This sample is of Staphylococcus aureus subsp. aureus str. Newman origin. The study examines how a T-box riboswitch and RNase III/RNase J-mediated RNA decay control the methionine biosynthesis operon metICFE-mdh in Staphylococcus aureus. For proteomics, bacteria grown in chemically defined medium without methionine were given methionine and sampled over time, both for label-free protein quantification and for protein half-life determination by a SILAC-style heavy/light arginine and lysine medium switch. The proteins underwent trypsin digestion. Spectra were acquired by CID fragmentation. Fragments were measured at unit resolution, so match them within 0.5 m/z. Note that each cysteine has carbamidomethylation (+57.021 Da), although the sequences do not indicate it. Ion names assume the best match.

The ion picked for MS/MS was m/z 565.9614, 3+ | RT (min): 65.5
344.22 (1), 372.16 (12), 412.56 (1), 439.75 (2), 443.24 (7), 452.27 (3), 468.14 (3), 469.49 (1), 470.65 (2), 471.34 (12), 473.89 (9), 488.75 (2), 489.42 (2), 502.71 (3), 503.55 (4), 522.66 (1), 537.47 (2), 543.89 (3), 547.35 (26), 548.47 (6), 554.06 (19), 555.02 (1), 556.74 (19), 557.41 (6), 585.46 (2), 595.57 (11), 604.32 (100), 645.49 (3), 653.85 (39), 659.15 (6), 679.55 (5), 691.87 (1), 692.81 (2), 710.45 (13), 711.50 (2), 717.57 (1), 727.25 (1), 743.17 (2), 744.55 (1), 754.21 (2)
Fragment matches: b(3)-H2O at 372.16 | b(4)-H2O at 471.34 | y(12)(3+) at 473.89 | y(9)(2+) at 547.35 | y(10)(2+) at 604.32 | y(11)(2+) at 653.85 | b(12)-H2O(2+) at 679.55 | y(12)(2+) at 710.45
Candidate sequences:
* EFLVNSQDEEIAK[+8.0142]R[+10.0083] (0.90)
Modifications: a heavy SILAC label on K13 and a heavy SILAC label on R14; Formula: C60[13C]12H116N14[15N]6O26; Precursor error: +1.7 ppm; Bonds covered: 4 of 13; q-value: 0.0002; Residues whose order the peaks leave open: E1-F2, S6-R14